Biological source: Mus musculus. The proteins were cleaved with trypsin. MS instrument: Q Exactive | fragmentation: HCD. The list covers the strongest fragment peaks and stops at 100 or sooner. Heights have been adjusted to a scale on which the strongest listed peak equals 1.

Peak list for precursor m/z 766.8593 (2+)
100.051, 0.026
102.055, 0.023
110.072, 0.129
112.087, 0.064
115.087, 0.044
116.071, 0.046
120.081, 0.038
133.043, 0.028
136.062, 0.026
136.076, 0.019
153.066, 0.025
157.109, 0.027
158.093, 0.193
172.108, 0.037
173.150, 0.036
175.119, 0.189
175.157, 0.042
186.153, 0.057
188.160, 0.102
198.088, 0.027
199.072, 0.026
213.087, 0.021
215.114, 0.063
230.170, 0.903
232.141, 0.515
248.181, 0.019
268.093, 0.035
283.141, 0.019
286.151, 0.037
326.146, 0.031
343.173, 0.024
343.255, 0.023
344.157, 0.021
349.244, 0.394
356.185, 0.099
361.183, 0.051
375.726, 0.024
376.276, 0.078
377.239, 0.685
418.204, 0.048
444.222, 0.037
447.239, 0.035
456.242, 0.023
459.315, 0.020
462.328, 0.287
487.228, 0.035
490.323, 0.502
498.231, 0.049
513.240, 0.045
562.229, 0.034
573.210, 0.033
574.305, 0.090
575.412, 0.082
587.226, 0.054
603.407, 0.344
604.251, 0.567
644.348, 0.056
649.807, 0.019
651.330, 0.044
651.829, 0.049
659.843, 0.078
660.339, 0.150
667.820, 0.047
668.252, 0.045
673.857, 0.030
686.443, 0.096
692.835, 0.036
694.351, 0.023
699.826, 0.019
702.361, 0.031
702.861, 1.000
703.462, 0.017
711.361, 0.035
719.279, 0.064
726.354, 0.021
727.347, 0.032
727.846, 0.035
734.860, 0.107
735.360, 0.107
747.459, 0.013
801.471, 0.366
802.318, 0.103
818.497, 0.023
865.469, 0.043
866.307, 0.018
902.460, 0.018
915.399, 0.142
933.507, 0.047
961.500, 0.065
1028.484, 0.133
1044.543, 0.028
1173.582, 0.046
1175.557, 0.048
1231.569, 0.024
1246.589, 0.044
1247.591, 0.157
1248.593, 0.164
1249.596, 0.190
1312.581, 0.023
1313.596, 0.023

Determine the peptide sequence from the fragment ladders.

Precursor (2+) at m/z 766.8593: neutral mass 1531.704 Da.

y series, read from the C-terminus, starting from water plus a proton (19.018):
y1 175.119: +156.101 = R
y2 232.141: +57.022 = G
y3 361.183: +129.042 = E
y5 668.252: +307.069 = maybe C(+57.02) + M(+15.99); order not shown
Taking the last y ion from MH+ leaves 864.46 = a stretch that the mass alone does not identify

With a proton (1.007) as the starting point, the b ladder from the N-terminus reads:
b1 377.239: +376.232 = F with the terminal +229.16
b2 490.323: +113.084 = L/I
b3 603.407: +113.084 = L/I
b5 865.469: +262.062 = maybe D + M(+15.99), or M + M; order not shown

Putting the steps together: (tmt)-FLL(262.062 Da)(307.069 Da)EGR. This is not a full sequence. L is written for L/I.

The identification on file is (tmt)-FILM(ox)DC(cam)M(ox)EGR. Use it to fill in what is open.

262.062: M(ox)D, 262.062 by calculation
307.069: C(cam)M(ox), 307.066 by calculation
Whole peptide: calculated 1531.704 Da, measured 1531.704.

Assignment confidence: 99%
Peaks accounted for:
imm(E)	102.06
imm(R-NH3)	112.09
imm(F)	120.08
imm(C(cam))	133.04
y1-H2O	157.11
y1-NH3	158.09
y1	175.12
y2-NH3	215.11
whole tag	230.17
y2	232.14
y3-H2O	343.17
y3-NH3	344.16
a1	349.24
y3	361.18
b1	377.24
y4-CH4SO	444.22
a2	462.33
b2	490.32
a3	575.41
b3	603.41
y5-CH4SO	604.25
y5	668.25
b4-CH4SO	686.44
y6-CH4SO	719.28
parent-CH4SO^2	734.86
parent-CH4SO^2+i	735.36
b5-CH4SO	801.47
b5	865.47
b6-CH4SO	961.50